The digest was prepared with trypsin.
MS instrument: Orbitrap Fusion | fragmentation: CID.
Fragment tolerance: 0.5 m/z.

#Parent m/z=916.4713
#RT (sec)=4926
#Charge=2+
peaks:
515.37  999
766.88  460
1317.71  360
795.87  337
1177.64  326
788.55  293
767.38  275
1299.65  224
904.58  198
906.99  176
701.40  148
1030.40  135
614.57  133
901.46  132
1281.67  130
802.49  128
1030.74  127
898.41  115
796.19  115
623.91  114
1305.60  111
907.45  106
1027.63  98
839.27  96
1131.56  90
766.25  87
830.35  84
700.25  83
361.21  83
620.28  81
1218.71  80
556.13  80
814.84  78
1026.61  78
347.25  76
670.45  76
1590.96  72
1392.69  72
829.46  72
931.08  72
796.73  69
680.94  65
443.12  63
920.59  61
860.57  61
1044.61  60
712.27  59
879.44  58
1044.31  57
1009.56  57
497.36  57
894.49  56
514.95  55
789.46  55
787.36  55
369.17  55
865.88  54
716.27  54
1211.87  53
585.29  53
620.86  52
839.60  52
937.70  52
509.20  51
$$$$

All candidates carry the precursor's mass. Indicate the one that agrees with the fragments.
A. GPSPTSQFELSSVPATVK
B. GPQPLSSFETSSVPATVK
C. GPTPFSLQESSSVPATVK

Candidate A. Matches among the b and y ions: 19 for A, 12 for B and 11 for C.

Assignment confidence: almost certain, 99%
Ion assignments: 347.25: y3, 515.37: y5, 614.57: y6, 701.40: y7, 788.55: y8, 901.46: y9, 1030.40: y10, 1177.64: y11, 1305.60: y12, 1392.69: y13, 1590.96: y15, 795.87: y15 2+, 839.60: y16 2+, 802.49: b8, 1044.61: b10, 1131.56: b11, 1218.71: b12, 1317.71: b13, 497.36: y5-H2O, 509.20: b6-H2O, 1026.61: b10-H2O, 1027.63: b10-NH3, 1299.65: b13-H2O, 907.45: p-H2O 2+, 789.46: y8 M+1